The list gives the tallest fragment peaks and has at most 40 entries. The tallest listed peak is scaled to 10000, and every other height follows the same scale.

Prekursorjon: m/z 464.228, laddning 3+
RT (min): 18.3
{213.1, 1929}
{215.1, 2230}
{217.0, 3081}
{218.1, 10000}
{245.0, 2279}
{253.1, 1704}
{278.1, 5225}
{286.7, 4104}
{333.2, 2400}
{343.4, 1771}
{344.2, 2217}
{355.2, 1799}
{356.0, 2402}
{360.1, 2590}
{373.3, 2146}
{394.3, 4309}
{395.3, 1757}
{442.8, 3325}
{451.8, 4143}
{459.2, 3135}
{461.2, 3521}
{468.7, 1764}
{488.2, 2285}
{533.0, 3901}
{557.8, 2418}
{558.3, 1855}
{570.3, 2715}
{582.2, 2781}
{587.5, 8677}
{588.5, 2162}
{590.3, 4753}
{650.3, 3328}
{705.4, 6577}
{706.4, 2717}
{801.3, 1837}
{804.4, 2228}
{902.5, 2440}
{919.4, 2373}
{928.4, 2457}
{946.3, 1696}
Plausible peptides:
- KVDEDVDEKDAK (0.99)
Modified residues: none | Chemical formula: C57H95N15O25 | Bond coverage: 8 of 11 | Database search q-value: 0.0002 | Residues the ladder does not order: K1-V2, D3-E4, A11-K12
Interpreted peaks:
{213.1, 1929} <none>
{215.1, 2230} <none>
{217.0, 3081} <none>
{218.1, 10000} <y2+>
{245.0, 2279} <none>
{253.1, 1704} <none>
{278.1, 5225} <none>
{286.7, 4104} <none>
{333.2, 2400} <y3+>
{343.4, 1771} <none>
{344.2, 2217} <none>
{355.2, 1799} <none>
{356.0, 2402} <none>
{360.1, 2590} <none>
{373.3, 2146} <none>
{394.3, 4309} <none>
{395.3, 1757} <none>
{442.8, 3325} <none>
{451.8, 4143} <none>
{459.2, 3135} <none>
{461.2, 3521} <y4+>
{468.7, 1764} <none>
{488.2, 2285} <none>
{533.0, 3901} <none>
{557.8, 2418} <none>
{558.3, 1855} <none>
{570.3, 2715} <b5-NH3+>
{582.2, 2781} <y10++>
{587.5, 8677} <b10++>
{588.5, 2162} <none>
{590.3, 4753} <y5+>
{650.3, 3328} <none>
{705.4, 6577} <y6+>
{706.4, 2717} <y6+ isotope>
{801.3, 1837} <b7+>
{804.4, 2228} <y7+>
{902.5, 2440} <none>
{919.4, 2373} <y8+>
{928.4, 2457} <none>
{946.3, 1696} <none>

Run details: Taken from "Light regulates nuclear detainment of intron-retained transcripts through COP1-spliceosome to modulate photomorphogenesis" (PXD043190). Sample source (organism): Arabidopsis thaliana. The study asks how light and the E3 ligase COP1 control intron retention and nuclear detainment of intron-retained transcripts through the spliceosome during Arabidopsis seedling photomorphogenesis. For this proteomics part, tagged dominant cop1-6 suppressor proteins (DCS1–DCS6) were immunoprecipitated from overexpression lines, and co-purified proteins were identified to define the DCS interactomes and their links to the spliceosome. Experimental condition: genotype: DCS6 overexpression (YFP tag); treatment: immunoprecipitation bait DCS6 (YFP tag). Enzymatic digestion was performed using trypsin. Instrument: Orbitrap Fusion (fragmentation by HCD). Fragment m/z values are accurate only to about 0.5.